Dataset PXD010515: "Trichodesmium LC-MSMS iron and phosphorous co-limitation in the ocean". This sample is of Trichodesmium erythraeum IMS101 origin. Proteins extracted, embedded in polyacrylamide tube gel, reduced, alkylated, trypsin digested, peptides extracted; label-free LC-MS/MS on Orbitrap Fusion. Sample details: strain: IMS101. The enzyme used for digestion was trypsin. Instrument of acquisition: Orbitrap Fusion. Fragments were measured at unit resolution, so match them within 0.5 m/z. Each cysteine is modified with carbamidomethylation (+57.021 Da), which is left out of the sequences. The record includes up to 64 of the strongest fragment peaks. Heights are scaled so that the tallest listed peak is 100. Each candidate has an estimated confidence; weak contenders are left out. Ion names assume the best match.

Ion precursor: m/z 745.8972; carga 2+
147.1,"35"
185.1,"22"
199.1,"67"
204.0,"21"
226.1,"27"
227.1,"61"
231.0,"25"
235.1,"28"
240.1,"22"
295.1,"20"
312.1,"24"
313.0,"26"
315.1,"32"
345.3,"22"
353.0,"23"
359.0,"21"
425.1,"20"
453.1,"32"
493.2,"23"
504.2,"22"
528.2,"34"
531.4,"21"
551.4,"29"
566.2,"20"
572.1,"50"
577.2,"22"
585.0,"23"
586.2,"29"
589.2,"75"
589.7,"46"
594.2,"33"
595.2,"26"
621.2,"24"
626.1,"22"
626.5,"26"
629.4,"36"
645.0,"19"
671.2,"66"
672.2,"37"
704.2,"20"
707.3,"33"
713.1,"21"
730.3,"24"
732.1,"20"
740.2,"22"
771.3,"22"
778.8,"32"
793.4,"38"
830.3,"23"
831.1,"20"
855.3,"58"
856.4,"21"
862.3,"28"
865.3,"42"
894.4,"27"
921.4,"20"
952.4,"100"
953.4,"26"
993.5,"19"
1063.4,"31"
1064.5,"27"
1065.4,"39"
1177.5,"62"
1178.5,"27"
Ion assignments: 147.1 (y1) | 204.0 (y2) | 594.2 (y5) | 707.3 (y6) | 865.3 (y8) | 952.4 (y9) | 1177.5 (y11) | 589.2 (y11 2+) | 227.1 (b2) | 626.1 (b6) | 315.1 (y3-H2O) | 577.2 (y5-NH3) | 993.5 (b10-H2O) | 199.1 (a2) | 953.4 (y9 M+1) | 1178.5 (y11 M+1)
Potential peptides:
#1 LLSPQSGTINFEGK (confidence 99%)
Molecular formula: C66H107N17O22
Calculated monoisotopic mass: 1489.7777 Da
Intensity explained: 34%
Bonds covered: 8 of 13
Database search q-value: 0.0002
Protein match: ABC transporter related (Tery_1228, Q116J5)
Position in protein: 64-77
Protein's organism: Trichodesmium erythraeum
Measured neutral mass: 1489.780 Da
Residues the ladder does not order: P4-Q5, G7-T8, N10-E12